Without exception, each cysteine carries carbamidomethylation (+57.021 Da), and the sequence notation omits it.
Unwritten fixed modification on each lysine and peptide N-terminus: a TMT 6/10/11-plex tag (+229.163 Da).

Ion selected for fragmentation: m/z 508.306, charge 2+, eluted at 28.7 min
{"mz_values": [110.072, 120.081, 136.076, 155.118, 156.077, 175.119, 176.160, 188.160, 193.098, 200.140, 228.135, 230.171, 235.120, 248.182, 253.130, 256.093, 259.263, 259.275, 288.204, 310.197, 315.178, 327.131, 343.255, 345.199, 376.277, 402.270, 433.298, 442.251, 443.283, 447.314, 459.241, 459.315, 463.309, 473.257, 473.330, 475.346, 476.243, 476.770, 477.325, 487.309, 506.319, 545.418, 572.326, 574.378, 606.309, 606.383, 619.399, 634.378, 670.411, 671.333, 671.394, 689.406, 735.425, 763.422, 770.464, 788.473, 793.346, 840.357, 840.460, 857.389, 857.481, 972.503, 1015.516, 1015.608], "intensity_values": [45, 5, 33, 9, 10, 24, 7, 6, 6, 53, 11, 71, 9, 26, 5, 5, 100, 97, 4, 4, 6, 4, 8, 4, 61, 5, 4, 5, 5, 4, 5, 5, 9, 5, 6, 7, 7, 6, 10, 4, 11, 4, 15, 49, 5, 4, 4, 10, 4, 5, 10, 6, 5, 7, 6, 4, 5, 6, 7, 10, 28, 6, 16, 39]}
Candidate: VNEVVAR (probable)
Modifications: only the fixed ones; Monoisotopic mass: 1014.6025 Da; Matched intensity: 18%; Cleavages seen: 5 of 6; From protein: ATP-dependent protease PrkA (prkA, P39134); Location: 600-606; Organism: Bacillus subtilis
Fragment assignments: 175.119 y1; 443.283 b2; 572.326 b3; 671.394 b4; 770.464 b5; 1015.608 precursor; 230.171 intact tag

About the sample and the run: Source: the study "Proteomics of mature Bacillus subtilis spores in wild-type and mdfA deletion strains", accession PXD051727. The sample material stems from Bacillus subtilis PY79. Sample conditions: strain: PY79; material: mature spores; extract: high pH reversed-phase peptide fraction; fraction: 2. Cleavage enzyme: trypsin. Instrument used: Orbitrap Fusion.